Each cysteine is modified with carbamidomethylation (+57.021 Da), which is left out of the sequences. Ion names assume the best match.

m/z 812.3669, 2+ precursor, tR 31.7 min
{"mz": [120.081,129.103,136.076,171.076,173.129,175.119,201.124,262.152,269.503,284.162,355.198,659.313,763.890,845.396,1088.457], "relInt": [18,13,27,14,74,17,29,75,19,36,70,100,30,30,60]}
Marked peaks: 175.12 y1, 262.15 y2, 659.31 y6, 845.40 y7, 201.12 b2, 1088.46 y9-CH4SO, 284.16 b3-H2O, 355.20 b4-H2O, 173.13 a2
Peptide candidates:
* SLTAVCM[Oxidation]WPGQDSR (fairly high)
Molecular formula: C67H106N20O23S2
Precursor error: +0.7 ppm
Bonds covered: 5 of 13
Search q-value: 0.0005
Source protein: Equilibrative nucleoside transporter 1 (Slc29a1, Q9JIM1)
Position in protein: 346-359
Protein's organism: Mus musculus
Observed mass: 1622.719 Da
Order not shown by the fragments: S1-L2, T3-M7, P9-D12

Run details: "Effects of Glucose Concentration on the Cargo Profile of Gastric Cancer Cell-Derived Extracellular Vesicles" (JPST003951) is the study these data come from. organism=Mus musculus. Recorded for this sample: strain: GAN-KP gastric cancer cells; material: extracellular vesicles from conditioned medium. The peptides result from digestion with trypsin. The mass spectrometer used for acquisition was Q Exactive.